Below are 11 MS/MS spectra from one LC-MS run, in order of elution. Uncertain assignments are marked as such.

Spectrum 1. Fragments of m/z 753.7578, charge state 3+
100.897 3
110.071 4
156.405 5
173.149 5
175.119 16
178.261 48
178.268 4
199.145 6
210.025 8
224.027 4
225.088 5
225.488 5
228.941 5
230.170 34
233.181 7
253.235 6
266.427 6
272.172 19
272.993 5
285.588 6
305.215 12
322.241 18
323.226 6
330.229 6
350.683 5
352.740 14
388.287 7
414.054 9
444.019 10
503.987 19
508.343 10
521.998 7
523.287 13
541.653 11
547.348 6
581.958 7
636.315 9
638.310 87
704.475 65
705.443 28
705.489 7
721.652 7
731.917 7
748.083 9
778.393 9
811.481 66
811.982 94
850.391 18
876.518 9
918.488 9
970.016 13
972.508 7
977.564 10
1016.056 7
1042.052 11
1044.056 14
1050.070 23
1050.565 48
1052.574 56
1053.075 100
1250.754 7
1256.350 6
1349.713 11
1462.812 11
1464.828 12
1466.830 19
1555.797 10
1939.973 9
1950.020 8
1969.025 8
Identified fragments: 175.119 = y1, 272.172 = y2, 704.475 = y3, 352.740 = y3++, 876.518 = y5, 977.564 = y6, 705.443 = y7++, 811.481 = y9++, 523.287 = b1, 638.310 = b2, 850.391 = b4, 1555.797 = b8, 778.393 = b8++, 748.083 = prec-NH3+++, 918.488 = internal-PDK(tmtpro)TGD, 305.215 = whole tag, 811.982 = y9++ iso1
Putative peptide: (tmtpro)-W(diox)DPDK(tmtpro)TGDK(tmtpro)PR
Match probability: 0.90
Could also be: -
Precursor mass error: +1.7 ppm
Matched intensity: 41%

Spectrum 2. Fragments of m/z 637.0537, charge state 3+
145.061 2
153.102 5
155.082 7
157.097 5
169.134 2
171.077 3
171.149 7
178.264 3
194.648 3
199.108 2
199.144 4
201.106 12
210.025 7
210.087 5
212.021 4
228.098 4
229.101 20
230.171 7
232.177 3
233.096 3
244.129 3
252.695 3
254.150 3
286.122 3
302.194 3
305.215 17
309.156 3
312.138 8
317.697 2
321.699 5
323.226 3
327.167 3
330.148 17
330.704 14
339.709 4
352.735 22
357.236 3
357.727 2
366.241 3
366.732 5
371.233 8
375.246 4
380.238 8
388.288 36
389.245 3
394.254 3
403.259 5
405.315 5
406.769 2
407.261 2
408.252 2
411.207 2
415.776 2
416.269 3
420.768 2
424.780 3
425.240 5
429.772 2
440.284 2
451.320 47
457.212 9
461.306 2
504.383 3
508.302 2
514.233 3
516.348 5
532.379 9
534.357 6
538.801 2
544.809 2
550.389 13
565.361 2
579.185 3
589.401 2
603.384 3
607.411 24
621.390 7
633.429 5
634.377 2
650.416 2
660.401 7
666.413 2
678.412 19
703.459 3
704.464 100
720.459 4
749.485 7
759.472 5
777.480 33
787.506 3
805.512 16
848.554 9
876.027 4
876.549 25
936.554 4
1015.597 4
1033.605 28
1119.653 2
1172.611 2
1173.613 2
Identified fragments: 451.320 = y1, 550.389 = y2, 607.411 = y3, 704.464 = y4, 352.735 = y4++, 805.512 = y5, 403.259 = y5++, 936.554 = y6, 1033.605 = y7, 157.097 = b2, 244.129 = b3, 777.480 = b5, 389.245 = b5++, 876.549 = b6, 532.379 = y2-H2O, 589.401 = y3-H2O, 787.506 = y5-H2O, 394.254 = y5-H2O++, 1015.597 = y7-H2O, 508.302 = y7-H2O++, 327.167 = b4-H2O, 759.472 = b5-H2O, 380.238 = b5-H2O++, 429.772 = b6-H2O++, 749.485 = a5, 848.554 = a6, 145.061 = internal-GS, 155.082 = internal-PG, 199.108 = internal-TP, 201.106 = internal-PM-CO, 229.101 = internal-PM, 233.096 = internal-MT, 254.150 = internal-PGV, 312.138 = internal-PMT-H2O, 330.148 = internal-PMT, 516.348 = internal-TK(tmtpro)-H2O, 534.357 = internal-TK(tmtpro), 603.384 = internal-STK(tmtpro)-H2O, 621.390 = internal-STK(tmtpro), 633.429 = internal-TK(tmtpro)V, 678.412 = internal-GSTK(tmtpro), 720.459 = internal-STK(tmtpro)V, 305.215 = whole tag
Putative peptide: VGSTK(tmtpro)VPMTPGVK(tmtpro)
Match probability: 0.99
Could also be: -
Precursor mass error: +1.5 ppm
Matched intensity: 69%

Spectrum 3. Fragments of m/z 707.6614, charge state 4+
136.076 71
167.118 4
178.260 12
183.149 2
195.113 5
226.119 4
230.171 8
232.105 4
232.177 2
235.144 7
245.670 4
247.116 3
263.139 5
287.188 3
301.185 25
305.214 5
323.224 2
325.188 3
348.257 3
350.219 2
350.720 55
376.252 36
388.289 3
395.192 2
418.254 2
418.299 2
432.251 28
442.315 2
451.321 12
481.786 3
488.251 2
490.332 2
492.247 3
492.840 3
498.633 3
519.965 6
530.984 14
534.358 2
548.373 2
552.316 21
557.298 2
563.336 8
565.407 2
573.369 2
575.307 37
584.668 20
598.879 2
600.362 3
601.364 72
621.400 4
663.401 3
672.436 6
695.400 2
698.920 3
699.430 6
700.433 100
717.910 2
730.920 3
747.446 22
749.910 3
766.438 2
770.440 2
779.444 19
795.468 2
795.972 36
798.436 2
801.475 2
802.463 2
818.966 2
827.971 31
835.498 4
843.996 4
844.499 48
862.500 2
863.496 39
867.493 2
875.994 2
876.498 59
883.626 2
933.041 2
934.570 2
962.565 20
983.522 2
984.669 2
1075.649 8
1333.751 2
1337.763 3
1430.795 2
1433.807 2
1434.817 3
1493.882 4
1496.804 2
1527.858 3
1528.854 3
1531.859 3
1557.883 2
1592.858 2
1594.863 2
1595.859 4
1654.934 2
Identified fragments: 451.321 = y1, 883.626 = y2, 442.315 = y2++, 984.669 = y3, 492.840 = y3++, 695.400 = y6++, 730.920 = y7++, 1557.883 = y8, 779.444 = y8++, 519.965 = y8+++, 1654.934 = y9, 827.971 = y9++, 552.316 = y9+++, 876.498 = y10++, 584.668 = y10+++, 933.041 = y11++, 376.252 = b1, 601.364 = b3, 700.433 = b4, 863.496 = b5, 962.565 = b6, 1075.649 = b7, 663.401 = y6-CH4SO++, 698.920 = y7-CH4SO++, 1493.882 = y8-CH4SO, 747.446 = y8-CH4SO++, 770.440 = y8-H2O++, 795.972 = y9-CH4SO++, 818.966 = y9-H2O++, 844.499 = y10-CH4SO++, 867.493 = y10-H2O++, 348.257 = a1, 573.369 = a3, 672.436 = a4, 835.498 = a5, 934.570 = a6, 167.118 = internal-PP-CO, 195.113 = internal-PP, 226.119 = internal-PQ, 235.144 = internal-VY-CO, 263.139 = internal-VY, 325.188 = internal-PQV, 395.192 = internal-PPAE, 488.251 = internal-PQVY, 492.247 = internal-PPPAE, 534.358 = internal-TK(tmtpro), 136.076 = immonium Y, 305.214 = whole tag
Putative peptide: (tmtpro)-APQVYVLPPPAEEM(ox)TK(tmtpro)K(tmtpro) as its M+1 isotope
Match probability: 0.99
Could also be: -
Matched intensity: 71%

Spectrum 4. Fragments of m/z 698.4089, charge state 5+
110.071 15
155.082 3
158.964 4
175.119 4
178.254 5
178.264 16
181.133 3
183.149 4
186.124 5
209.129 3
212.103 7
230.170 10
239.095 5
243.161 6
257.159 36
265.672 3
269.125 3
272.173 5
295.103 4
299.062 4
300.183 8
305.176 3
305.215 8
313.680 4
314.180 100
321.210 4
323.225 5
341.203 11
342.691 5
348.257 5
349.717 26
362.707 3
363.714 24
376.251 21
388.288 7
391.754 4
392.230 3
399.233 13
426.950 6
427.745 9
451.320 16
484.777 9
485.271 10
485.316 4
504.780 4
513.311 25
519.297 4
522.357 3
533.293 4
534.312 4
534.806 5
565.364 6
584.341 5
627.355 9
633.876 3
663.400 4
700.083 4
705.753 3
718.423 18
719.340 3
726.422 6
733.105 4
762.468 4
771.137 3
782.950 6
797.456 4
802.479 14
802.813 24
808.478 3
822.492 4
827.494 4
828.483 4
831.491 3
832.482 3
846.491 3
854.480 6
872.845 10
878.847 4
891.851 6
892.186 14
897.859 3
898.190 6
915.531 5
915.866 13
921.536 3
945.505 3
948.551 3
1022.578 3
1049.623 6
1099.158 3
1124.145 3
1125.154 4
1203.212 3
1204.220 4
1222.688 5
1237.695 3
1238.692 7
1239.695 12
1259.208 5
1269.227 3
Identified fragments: 175.119 = y1, 272.173 = y2, 391.754 = y6++, 718.423 = y12++, 782.950 = y13++, 1049.623 = y15++, 700.083 = y15+++, 1099.158 = y16++, 733.105 = y16+++, 1204.220 = y18++, 878.847 = y21+++, 897.859 = y22+++, 921.536 = y23+++, 376.251 = b1, 513.311 = b2, 257.159 = b2++, 627.355 = b3, 314.180 = b3++, 726.422 = b4, 363.714 = b4++, 797.456 = b5, 399.233 = b5++, 854.480 = b6, 427.745 = b6++, 1125.154 = b17++, 1022.578 = y8-NH3, 1222.688 = y10-NH3, 305.176 = b3-H2O++, 348.257 = a1, 485.316 = a2, 155.082 = internal-GP, 212.103 = internal-GGP, 663.400 = internal-TK(tmtpro)E, 762.468 = internal-VTK(tmtpro)E, 110.071 = immonium H, 305.215 = whole tag, 898.190 = y22+++ iso1
Putative peptide: (tmtpro)-AHNVAGP(ox)GGPIVTK(tmtpro)EPVTVQEILQRPR
Match probability: 0.45
Could also be: (tmtpro)-AHNVAGPGGP(ox)IVTK(tmtpro)EPVTVQEILQRPR (prob. 0.30)
Positional isomers that this scan does not fully resolve.

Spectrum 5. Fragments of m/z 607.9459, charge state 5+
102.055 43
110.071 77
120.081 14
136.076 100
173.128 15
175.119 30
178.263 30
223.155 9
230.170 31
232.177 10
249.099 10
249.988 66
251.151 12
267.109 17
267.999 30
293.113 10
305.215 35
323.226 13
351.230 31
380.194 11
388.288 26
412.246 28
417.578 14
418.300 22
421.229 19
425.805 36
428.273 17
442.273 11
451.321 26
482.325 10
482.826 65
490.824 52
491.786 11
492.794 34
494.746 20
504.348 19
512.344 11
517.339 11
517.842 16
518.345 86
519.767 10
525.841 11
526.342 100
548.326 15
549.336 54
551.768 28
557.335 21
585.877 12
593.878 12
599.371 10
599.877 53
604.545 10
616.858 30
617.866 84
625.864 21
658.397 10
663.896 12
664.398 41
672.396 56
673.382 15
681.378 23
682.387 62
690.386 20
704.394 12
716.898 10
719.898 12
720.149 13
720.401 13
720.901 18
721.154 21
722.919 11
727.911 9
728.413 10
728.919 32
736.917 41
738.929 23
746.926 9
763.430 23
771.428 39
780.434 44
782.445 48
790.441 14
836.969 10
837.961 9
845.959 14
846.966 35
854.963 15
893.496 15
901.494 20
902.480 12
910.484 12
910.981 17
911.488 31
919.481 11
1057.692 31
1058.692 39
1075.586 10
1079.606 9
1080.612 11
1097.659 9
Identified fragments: none made
Putative peptide: unidentified

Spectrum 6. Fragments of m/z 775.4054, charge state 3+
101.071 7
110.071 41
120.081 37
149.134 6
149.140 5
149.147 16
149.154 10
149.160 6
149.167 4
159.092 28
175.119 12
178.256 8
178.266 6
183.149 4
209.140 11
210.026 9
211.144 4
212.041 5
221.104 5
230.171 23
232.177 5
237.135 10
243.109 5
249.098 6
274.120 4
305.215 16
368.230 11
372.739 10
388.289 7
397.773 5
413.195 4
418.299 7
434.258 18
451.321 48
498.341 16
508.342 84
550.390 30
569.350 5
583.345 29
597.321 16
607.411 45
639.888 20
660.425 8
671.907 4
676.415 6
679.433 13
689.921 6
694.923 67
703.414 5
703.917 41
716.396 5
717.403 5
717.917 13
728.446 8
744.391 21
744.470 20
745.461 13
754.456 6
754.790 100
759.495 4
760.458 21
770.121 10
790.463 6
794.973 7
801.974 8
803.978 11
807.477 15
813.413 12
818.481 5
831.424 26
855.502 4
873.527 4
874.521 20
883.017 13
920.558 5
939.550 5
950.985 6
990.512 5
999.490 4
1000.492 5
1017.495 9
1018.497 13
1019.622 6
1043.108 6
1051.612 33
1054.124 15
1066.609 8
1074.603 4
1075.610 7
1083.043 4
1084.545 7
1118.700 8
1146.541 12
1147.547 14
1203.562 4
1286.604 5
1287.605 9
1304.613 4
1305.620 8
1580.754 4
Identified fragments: 451.321 = y1, 508.342 = y2, 607.411 = y3, 744.470 = y4, 372.739 = y4++, 434.258 = b1, 597.321 = b2, 744.391 = b3, 831.424 = b4, 1017.495 = b5, 1146.541 = b6, 1203.562 = b7, 1304.613 = b8, 855.502 = y5-NH3, 813.413 = b4-H2O, 999.490 = b5-H2O, 1286.604 = b8-H2O, 716.396 = a3, 413.195 = internal-FQH, 101.071 = immonium Q, 110.071 = immonium H, 120.081 = immonium F, 159.092 = immonium W, 305.215 = whole tag, 717.403 = a3 iso1, 1000.492 = b5-H2O iso1, 1018.497 = b5 iso1, 1147.547 = b6 iso1, 1287.605 = b8-H2O iso1, 1305.620 = b8 iso1
Putative peptide: (tmtpro)-EYFSWEGTFQHVGK(tmtpro) as its M+1 isotope
Match probability: 0.90
Could also be: -
Matched intensity: 39%

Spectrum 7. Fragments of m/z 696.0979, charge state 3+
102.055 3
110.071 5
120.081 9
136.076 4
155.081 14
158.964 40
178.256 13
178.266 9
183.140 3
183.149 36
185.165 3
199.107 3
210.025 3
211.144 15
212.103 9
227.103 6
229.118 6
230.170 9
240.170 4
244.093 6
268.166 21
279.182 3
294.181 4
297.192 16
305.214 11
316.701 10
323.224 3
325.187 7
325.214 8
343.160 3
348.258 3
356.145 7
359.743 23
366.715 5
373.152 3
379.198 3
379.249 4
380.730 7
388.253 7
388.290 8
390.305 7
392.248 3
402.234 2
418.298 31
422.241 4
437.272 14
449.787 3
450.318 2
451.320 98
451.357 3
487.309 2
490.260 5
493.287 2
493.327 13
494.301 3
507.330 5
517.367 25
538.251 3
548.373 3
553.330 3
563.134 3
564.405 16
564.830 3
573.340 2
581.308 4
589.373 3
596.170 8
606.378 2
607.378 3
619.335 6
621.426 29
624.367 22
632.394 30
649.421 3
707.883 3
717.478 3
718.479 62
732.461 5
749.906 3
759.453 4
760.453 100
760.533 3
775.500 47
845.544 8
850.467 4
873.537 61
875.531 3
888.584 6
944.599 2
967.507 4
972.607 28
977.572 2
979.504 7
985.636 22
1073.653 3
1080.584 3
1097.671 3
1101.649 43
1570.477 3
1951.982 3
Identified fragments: 451.320 = y1, 564.405 = y2, 621.426 = y3, 718.479 = y4, 359.743 = y4++, 775.500 = y5, 388.253 = y5++, 888.584 = y6, 985.636 = y7, 493.327 = y7++, 607.378 = y9++, 418.298 = b1, 517.367 = b2, 632.394 = b3, 760.453 = b4, 873.537 = b5, 972.607 = b6, 1101.649 = b7, 390.305 = a1, 732.461 = a4, 845.544 = a5, 1073.653 = a7, 155.081 = internal-GP, 183.149 = internal-PL-CO, 199.107 = internal-EP-CO, 211.144 = internal-PL, 212.103 = internal-GPG, 227.103 = internal-EP, 229.118 = internal-VE, 244.093 = internal-DQ, 268.166 = internal-PLG, 325.187 = internal-LGPG, 343.160 = internal-VDQ, 422.241 = internal-PLGPG, 102.055 = immonium E, 305.214 = whole tag
Putative peptide: (tmtpro)-LVDQLVEPLGPGIK(tmtpro)
Match probability: 0.99
Could also be: -
Precursor mass error: +1.1 ppm
Matched intensity: 70%

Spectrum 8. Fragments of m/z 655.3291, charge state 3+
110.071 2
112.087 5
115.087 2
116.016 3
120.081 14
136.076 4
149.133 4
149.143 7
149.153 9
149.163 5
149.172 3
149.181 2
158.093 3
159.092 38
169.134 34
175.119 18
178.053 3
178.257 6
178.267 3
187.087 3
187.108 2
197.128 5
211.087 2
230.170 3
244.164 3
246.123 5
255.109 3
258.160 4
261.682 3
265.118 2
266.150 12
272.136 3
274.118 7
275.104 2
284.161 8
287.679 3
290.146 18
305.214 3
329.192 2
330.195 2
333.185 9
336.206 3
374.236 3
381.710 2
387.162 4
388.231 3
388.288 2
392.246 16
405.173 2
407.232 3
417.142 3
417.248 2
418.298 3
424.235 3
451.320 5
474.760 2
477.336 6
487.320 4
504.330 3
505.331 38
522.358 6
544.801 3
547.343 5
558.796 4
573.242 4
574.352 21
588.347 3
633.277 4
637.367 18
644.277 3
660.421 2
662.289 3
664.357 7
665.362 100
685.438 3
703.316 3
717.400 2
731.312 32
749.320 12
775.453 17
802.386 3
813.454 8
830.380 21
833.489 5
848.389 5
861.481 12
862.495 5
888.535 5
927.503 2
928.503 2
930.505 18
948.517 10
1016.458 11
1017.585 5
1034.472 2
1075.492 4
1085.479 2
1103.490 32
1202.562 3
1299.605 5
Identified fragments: 175.119 = y1, 290.146 = y2, 387.162 = y3, 573.242 = y4, 644.277 = y5, 731.312 = y6, 830.380 = y7, 1016.458 = y8, 1103.490 = y9, 1202.562 = y10, 1299.605 = y11, 392.246 = b1, 505.331 = b2, 665.362 = b3, 861.481 = b5, 948.517 = b6, 158.093 = y1-NH3, 272.136 = y2-H2O, 1085.479 = y9-H2O, 487.320 = b2-H2O, 930.505 = b6-H2O, 477.336 = a2, 637.367 = a3, 833.489 = a5, 169.134 = internal-PV-CO, 187.108 = internal-VS, 197.128 = internal-PV, 246.123 = internal-SW-CO, 266.150 = internal-PVS-H2O, 274.118 = internal-SW, 284.161 = internal-PVS, 112.087 = immonium R-NH3, 159.092 = immonium W, 305.214 = whole tag
Putative peptide: (tmtpro)-SLC(cam)PVSWVSAWD(-h2o)DR
Match probability: 0.50
Could also be: (tmtpro)-SLC(cam)PVSWVS(-h2o)AWDDR (prob. 0.15); (tmtpro)-SLC(cam)PVSWVSAWDD(-h2o)R (prob. 0.10)
Positional isomers that this scan does not fully resolve.

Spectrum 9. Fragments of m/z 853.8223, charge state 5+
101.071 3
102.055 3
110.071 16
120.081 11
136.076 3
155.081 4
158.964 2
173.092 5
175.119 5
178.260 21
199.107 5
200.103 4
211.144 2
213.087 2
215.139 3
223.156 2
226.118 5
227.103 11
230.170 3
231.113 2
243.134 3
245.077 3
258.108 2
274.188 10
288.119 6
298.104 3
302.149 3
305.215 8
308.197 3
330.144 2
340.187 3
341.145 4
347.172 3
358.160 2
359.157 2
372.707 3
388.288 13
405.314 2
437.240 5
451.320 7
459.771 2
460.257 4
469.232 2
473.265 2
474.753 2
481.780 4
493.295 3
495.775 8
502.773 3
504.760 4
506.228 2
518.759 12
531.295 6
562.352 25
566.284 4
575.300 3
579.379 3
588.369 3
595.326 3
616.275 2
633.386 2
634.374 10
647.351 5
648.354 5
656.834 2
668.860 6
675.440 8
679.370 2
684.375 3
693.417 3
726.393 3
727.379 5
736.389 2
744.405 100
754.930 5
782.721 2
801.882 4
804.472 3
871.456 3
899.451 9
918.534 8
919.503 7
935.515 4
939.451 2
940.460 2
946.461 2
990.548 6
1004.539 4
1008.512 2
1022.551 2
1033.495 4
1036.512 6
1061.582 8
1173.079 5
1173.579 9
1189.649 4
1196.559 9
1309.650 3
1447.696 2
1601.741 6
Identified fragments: 175.119 = y1, 274.188 = y2, 647.351 = y5, 744.405 = y6, 372.707 = y6++, 946.461 = y8, 1033.495 = y9, 1196.559 = y10, 1309.650 = y11, 1173.079 = y20++, 562.352 = b2, 675.440 = b3, 804.472 = b4, 919.503 = b5, 460.257 = b5++, 990.548 = b6, 495.775 = b6++, 1061.582 = b7, 531.295 = b7++, 1189.649 = b8, 595.326 = b8++, 668.860 = b9++, 726.393 = y6-H2O, 727.379 = y6-NH3, 405.314 = a1, 155.081 = internal-AT-H2O, 173.092 = internal-AT, 199.107 = internal-PE-CO, 200.103 = internal-AQ, 211.144 = internal-PL, 213.087 = internal-DP, 215.139 = internal-EI-CO, 227.103 = internal-PE, 243.134 = internal-EI, 245.077 = internal-ED, 258.108 = internal-DAA, 288.119 = internal-TAD, 308.197 = internal-PPL, 340.187 = internal-PLE, 347.172 = internal-AQF, 358.160 = internal-IED, 359.157 = internal-ATAD, 437.240 = internal-EPPL, 469.232 = internal-PLEE, 566.284 = internal-PPLEE, 679.370 = internal-PPLEEL, 101.071 = immonium Q, 102.055 = immonium E, 110.071 = immonium H, 120.081 = immonium F, 136.076 = immonium Y, 305.215 = whole tag, 1173.579 = y20++ iso1
Putative peptide: K(tmtpro)EIEDAAQFATADPEPPLEELGYHIYSSDPPFEVR
Match probability: 0.90
Could also be: (tmtpro)-KEIEDAAQFATADPEPPLEELGYHIYSSDPPFEVR (prob. 0.05)
Positional isomers that this scan does not fully resolve.
Precursor mass error: -1.4 ppm
Matched intensity: 65%

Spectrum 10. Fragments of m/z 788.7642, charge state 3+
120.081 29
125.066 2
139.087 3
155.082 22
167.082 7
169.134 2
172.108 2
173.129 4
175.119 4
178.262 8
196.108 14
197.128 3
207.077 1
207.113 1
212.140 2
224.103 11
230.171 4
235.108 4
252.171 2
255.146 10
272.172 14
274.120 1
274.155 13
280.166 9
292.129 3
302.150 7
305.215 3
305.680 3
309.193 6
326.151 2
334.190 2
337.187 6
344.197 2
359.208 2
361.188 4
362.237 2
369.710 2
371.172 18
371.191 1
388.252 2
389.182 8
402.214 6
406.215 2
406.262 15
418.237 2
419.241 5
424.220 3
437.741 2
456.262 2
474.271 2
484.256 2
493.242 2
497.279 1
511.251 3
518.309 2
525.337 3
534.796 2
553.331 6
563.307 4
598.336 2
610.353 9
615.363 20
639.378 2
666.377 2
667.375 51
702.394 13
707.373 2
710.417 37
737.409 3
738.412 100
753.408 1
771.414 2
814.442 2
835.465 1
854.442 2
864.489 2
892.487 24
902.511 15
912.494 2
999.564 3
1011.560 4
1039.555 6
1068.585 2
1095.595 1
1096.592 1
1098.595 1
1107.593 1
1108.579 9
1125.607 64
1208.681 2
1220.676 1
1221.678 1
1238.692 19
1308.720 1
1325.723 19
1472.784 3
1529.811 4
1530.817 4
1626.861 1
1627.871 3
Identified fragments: 175.119 = y1, 272.172 = y2, 419.241 = y3, 518.309 = y4, 615.363 = y5, 702.394 = y6, 902.511 = y8, 999.564 = y9, 1068.585 = y10, 534.796 = y10++, 1125.607 = y11, 563.307 = y11++, 1238.692 = y12, 1325.723 = y13, 1472.784 = y14, 1529.811 = y15, 1626.861 = y16, 406.262 = b1, 553.331 = b2, 610.353 = b3, 667.375 = b4, 738.412 = b5, 835.465 = b6, 892.487 = b7, 1039.555 = b8, 255.146 = y2-NH3, 402.214 = y3-NH3, 598.336 = y5-NH3, 771.414 = y7-H2O, 1107.593 = y11-H2O, 1220.676 = y12-H2O, 1108.579 = b9-H2O, 525.337 = a2, 639.378 = a4, 710.417 = a5, 864.489 = a7, 1011.560 = a8, 139.087 = internal-S(-h2o)P-CO, 155.082 = internal-PG, 167.082 = internal-S(-h2o)P, 169.134 = internal-PV-CO, 197.128 = internal-PV, 207.113 = internal-FS-CO, 224.103 = internal-GS(-h2o)P, 235.108 = internal-FS, 274.120 = internal-GFS-H2O, 280.166 = internal-S(-h2o)PL, 292.129 = internal-GFS, 302.150 = internal-PGF, 337.187 = internal-LGS(-h2o)P, 344.197 = internal-PVF, 371.191 = internal-SSPV, 389.182 = internal-PGFS, 120.081 = immonium F, 305.215 = whole tag, 1221.678 = y12-H2O iso1, 1530.817 = y15 iso1
Putative peptide: (tmtpro)-TFGGAPGFSLGS(-h2o)PLSSPVFPR
Match probability: 0.85
Could also be: -
Precursor mass error: +4.6 ppm
Matched intensity: 81%

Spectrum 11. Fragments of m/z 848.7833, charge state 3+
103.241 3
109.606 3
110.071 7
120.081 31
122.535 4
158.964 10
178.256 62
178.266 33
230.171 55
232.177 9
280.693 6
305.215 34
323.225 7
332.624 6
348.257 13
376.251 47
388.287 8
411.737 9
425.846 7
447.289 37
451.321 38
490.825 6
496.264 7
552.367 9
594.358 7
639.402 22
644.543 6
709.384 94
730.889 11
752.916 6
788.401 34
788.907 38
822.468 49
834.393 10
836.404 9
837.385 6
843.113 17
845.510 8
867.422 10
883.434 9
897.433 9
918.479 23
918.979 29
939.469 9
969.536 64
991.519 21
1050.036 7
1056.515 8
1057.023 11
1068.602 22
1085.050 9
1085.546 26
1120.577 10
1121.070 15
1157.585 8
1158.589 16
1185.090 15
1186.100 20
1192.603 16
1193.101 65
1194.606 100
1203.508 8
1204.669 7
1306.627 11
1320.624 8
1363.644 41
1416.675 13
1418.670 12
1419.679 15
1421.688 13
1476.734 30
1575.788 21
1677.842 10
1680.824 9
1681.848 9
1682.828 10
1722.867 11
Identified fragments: none made
Putative peptide: none found

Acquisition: Source organism: Mus musculus. Experimental condition: material: heart. Enzyme: trypsin. Acquisition details: instrument Orbitrap Fusion Lumos, fragmentation HCD.